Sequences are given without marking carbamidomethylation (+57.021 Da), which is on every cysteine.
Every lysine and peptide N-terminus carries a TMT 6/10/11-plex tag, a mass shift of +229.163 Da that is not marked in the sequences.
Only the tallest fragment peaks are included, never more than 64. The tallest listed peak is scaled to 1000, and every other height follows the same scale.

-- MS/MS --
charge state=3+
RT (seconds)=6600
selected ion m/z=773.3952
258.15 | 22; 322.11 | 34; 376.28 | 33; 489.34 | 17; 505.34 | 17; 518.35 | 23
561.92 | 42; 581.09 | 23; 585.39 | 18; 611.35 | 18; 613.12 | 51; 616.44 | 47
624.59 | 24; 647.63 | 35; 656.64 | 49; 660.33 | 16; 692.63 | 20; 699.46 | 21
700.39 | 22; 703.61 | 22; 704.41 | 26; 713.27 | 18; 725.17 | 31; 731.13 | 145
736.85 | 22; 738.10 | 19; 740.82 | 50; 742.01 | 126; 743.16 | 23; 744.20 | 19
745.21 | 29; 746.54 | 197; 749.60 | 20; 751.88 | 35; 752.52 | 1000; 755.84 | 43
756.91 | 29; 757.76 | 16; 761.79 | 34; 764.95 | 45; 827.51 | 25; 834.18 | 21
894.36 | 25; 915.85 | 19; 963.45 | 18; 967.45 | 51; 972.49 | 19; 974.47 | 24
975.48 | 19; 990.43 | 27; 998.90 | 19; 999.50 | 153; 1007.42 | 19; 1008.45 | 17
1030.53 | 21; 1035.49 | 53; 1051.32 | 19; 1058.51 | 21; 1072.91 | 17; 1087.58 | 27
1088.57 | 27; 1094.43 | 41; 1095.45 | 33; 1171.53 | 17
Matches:
  EILLEM[+15.9949]IHSIQNSQDM[+15.9949]R: near certain
Elemental formula: C94[13C]4H165N26[15N]O33S2 | Theoretical neutral mass: 2317.1609 Da | Mass error: +1.2 ppm | Explained intensity: 19% | Bond coverage: 8 of 16 | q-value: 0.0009 | Observed mass: 2317.164 Da
Fragment ions: [(322.11, "y2"), (746.54, "y12 2+"), (827.51, "b5"), (834.18, "b12 2+"), (894.36, "y7"), (974.47, "b6"), (975.48, "b6 iso1"), (999.50, "b15 2+"), (1007.42, "y8"), (1087.58, "b7"), (1094.43, "y9"), (1095.45, "y9 iso1")]

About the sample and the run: Derived from Homo sapiens. Recorded for this sample: run type: fraction series; strain: Jurkat; material: cells; health: T-cell acute lymphoblastic leukemia cell line; time: 4 hours; tmt channels: vehicle (DMSO) x3, ALV1 1 µM, ALV2 1 µM; fraction: 5. Cleavage enzyme: trypsin. Setup: Orbitrap Fusion Lumos, CID. MS2 resolution: low (0.5 m/z tolerance).